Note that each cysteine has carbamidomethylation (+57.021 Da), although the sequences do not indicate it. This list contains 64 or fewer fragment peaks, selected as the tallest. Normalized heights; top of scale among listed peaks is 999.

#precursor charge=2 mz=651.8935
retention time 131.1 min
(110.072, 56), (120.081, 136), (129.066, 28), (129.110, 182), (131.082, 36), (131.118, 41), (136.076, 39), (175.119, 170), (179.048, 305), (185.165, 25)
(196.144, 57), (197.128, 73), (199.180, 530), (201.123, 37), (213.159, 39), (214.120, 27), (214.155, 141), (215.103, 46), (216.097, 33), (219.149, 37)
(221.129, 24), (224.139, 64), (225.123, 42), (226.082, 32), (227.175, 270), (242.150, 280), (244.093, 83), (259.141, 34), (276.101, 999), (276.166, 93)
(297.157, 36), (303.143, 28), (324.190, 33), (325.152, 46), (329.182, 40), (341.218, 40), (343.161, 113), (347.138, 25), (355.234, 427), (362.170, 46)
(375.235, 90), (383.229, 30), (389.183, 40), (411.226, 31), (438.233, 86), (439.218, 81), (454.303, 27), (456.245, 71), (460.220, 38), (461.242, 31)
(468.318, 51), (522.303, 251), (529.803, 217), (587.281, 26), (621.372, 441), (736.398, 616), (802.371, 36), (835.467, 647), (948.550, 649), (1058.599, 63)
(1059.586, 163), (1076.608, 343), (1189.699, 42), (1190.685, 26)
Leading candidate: ILQLVDVFVTR
Probability: 0.99
Could also be: none
Mods: none | Elemental formula: C61H103N15O16 | Calculated monoisotopic mass: 1301.7707 Da | Mass error: +1.3 ppm | Share of listed intensity explained: 68% | From protein: CaM kinase-like vesicle-associated protein (CAMKV, Q8NCB2) | Location: 82-92 | Organism: Homo sapiens | Measured neutral mass: 1301.772 Da | Peptide ends: one end was not made by the enzyme
Annotation:
- imm F, 120.08
- y(1), 175.12
- int LV-CO, 185.17
- a(2), 199.18
- int VT, 201.12
- int LV, 213.16
- int LQ-CO, 214.16
- int VD, 215.10
- b(2), 227.18
- int LQ, 242.15
- y(2)-NH3, 259.14
- y(2), 276.17
- int QLV, 341.22
- b(3), 355.23
- int DVF, 362.17
- y(3), 375.24
- int LQLV, 454.30
- int QLVD, 456.25
- int VDVF, 461.24
- b(4), 468.32
- y(4), 522.30
- y(9)-H2O++, 529.80
- y(5), 621.37
- y(6), 736.40
- y(7), 835.47
- y(8), 948.55
- y(9)-H2O, 1058.60
- y(9)-NH3, 1059.59
- y(9), 1076.61
- y(10), 1189.70

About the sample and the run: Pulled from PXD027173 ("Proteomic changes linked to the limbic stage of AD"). The sample material stems from Homo sapiens. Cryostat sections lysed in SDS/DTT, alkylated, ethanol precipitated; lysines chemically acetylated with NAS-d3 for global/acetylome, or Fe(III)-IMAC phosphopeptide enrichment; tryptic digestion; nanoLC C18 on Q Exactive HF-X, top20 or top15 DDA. Sample details: material: brain tissue, entorhinal cortex; clinical group: Alzheimer's disease (Braak stage III-IV); extract: NAS-d3 chemical acetylation, unenriched peptides (global proteome and acetylome). Digest: trypsin. Fragmentation was done with HCD.